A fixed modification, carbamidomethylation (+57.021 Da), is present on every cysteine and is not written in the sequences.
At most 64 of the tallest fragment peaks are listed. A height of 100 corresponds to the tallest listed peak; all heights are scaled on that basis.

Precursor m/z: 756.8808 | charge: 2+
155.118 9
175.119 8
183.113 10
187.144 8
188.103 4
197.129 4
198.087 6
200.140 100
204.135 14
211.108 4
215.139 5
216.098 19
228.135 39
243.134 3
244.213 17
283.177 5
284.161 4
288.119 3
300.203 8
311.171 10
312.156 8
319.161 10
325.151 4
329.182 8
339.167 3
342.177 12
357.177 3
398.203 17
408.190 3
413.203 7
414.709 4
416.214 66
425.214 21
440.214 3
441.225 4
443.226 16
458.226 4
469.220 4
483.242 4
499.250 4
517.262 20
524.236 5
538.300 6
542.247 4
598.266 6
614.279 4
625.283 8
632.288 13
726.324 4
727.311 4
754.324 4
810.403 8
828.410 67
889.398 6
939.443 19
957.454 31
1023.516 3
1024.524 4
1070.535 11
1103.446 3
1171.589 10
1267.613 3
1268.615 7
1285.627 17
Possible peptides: {"NINTIEPVDTPN[Deamidated]GK": "secure, 99%"}
Modifications: deamidation on N12
Molecular formula: C64H105N17O25
Precursor error: +0.2 ppm
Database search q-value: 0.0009
Protein's organism: Entamoeba histolytica
Annotation:
204.135 → y2 +GK
319.161 → y3 +N[Deamidated]
416.214 → y4 +P
517.262 → y5 +T
632.288 → y6 +D
828.410 → y8 +PV
414.709 → y8(2+)
957.454 → y9 +E
1070.535 → y10 +I
1171.589 → y11 +T
1285.627 → y12 +N
228.135 → b2 +NI
342.177 → b3 +N
443.226 → b4 +T
398.203 → y4-18
499.250 → y5-18
614.279 → y6-18
357.177 → y7-18(2+)
810.403 → y8-18
939.443 → y9-18
1267.613 → y12-18
211.108 → b2-17
325.151 → b3-17
425.214 → b4-18
538.300 → b5-18
200.140 → a2
187.144 → int TI-28
188.103 → int NT-28
197.129 → int PV
198.087 → int NT-18
215.139 → int TI
216.098 → int NT
243.134 → int IE
311.171 → int INT-18
312.156 → int PVD
329.182 → int INT
413.203 → int PVDT
458.226 → int NTIE
625.283 → int PVDTPN[Deamidated]

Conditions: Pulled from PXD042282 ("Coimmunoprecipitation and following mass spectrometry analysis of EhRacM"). The analysed material came from Entamoeba histolytica HM-1:IMSS. Sample details: strain: HM-1:IMSS; material: trophozoites; genotype: empty vector (pEhEx-HA mock); treatment: DSP crosslinking; medium: BIS medium; extract: anti-HA co-immunoprecipitation eluate. Proteins were proteolysed with trypsin. Tandem mass spectra were obtained on Orbitrap Fusion Lumos.